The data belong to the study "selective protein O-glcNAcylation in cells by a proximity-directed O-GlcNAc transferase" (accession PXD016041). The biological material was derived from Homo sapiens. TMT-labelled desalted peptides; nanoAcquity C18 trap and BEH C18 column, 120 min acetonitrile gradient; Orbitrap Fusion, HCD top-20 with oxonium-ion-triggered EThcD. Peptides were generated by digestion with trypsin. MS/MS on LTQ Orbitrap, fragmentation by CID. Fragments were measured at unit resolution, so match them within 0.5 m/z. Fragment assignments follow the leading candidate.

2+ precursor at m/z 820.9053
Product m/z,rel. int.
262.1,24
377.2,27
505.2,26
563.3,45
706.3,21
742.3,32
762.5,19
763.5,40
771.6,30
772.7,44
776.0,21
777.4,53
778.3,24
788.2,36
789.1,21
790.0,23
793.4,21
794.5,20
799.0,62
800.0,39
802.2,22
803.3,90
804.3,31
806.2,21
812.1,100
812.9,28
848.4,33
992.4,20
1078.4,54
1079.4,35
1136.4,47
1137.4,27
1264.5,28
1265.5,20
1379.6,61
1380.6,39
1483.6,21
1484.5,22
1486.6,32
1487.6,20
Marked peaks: 812.1: p-H2O^2, 1379.6: b12, 1078.4: b9, 777.4: b6, 1136.4: y12, 563.3: y5, 1380.6: b12 isotope, 1079.4: y11, 848.4: b7, 1264.5: y13, 377.2: b1, 1137.4: y12 isotope, 505.2: b2, 262.1: y2, 778.3: b6 isotope, 793.4: y7, 706.3: b5, 1265.5: y13 isotope, 992.4: y10
Peptide: (tmt)-FQGSGAATETAESR (0.99)
Molecular formula: C65[13C]4H110N19[15N]O26
Monoisotopic mass: 1639.8005 Da
Precursor error: -2.7 ppm
Matched intensity: 51%
Protein's organism: Homo sapiens
Observed mass: 1639.796 Da
Order taken from the database: T8-E9, T10-E12, S13-R14